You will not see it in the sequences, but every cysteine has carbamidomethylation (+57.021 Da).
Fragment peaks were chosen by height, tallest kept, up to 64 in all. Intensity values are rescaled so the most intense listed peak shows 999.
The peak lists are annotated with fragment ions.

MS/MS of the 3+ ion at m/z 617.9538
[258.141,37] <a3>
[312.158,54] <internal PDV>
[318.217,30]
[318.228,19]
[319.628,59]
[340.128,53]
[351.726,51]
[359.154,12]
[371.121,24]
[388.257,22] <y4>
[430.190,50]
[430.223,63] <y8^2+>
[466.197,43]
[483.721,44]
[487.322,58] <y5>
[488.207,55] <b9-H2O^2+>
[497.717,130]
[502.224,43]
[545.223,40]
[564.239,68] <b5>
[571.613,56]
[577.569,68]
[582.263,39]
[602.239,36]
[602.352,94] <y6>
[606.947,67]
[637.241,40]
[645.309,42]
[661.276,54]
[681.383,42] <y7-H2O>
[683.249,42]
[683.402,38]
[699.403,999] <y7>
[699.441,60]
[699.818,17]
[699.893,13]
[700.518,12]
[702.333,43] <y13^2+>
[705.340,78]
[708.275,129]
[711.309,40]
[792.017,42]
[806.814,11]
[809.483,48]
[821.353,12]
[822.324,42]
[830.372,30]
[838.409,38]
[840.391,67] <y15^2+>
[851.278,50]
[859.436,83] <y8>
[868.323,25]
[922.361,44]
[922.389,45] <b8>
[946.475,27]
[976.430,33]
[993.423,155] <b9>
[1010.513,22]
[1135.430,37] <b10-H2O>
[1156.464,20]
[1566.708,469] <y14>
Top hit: DGIYDKDDACPDVAGLK - firm, 99%
Monoisotopic mass: 1850.8356 Da
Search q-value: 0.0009
Neutral mass: 1850.840 Da
Peptide ends: one end was not made by the enzyme

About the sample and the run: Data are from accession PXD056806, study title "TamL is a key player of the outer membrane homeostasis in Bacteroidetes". In terms of species, the sample is from Flavobacterium johnsoniae. The sample: medium: CYE medium. Protein digestion was performed with trypsin. For these measurements the instrument was timsTOF Pro.